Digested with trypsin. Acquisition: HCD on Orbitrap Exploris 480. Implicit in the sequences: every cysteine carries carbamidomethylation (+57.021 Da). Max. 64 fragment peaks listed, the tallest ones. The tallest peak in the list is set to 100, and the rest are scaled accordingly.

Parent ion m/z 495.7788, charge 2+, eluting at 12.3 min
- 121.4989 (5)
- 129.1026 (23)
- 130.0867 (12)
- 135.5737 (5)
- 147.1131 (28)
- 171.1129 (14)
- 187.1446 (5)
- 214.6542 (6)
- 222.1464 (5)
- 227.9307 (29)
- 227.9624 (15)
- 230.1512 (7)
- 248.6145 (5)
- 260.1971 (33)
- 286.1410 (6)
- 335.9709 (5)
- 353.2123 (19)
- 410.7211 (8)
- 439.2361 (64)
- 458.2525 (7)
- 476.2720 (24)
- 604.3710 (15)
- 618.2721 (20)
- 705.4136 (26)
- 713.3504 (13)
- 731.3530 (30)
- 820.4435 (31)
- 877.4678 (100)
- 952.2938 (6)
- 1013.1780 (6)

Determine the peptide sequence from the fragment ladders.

Precursor: m/z 495.7788; charge: 2+; neutral mass: 989.543 Da.

Stepping through the y ions from the C-terminus, beginning from water plus a proton (19.018):
y1 147.1131: +128.0953 = K
y2 260.1971: +113.0840 = L/I
y4 476.2720: +216.0749 = maybe D + T, or E + S; order not shown
y5 604.3710: +128.0990 = K
y6 705.4136: +101.0426 = T
y7 820.4435: +115.0299 = D
y8 877.4678: +57.0243 = G
Gap from the last y ion to MH+: 113.08 = L/I

The b series is read from the N-terminus and starts from a proton (1.007):
b2 171.1129: +170.1056 = maybe A + V, or G + L/I; order not shown
b3 286.1410: +115.0281 = D
b? 731.3530: +445.2120 = residues left unassigned
Beyond the last b ion, up to the whole peptide (MH+, less water): 241.19 = maybe K + L/I; order not shown

Reading, N- to C-terminus: LGDTK<gap 216.0749>LK (unresolved stretches are given as masses). Mass does not tell L from I, so L stands for either.

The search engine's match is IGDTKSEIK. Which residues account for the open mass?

SE weighs 216.075, for the gap of 216.0749.
Whole peptide: calculated 989.539 Da, measured 989.543.

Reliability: 99%
Peaks accounted for:
877.4678	y8
439.2361	y8++
260.1971	y2
820.4435	y7
731.3530	b7
147.1131	y1
705.4136	y6
476.2720	y4
129.1026	y1-H2O
353.2123	y6++
604.3710	y5
171.1129	b2
713.3504	b7-H2O
130.0867	y1-NH3
410.7211	y7++
230.1512	TK internal
286.1410	b3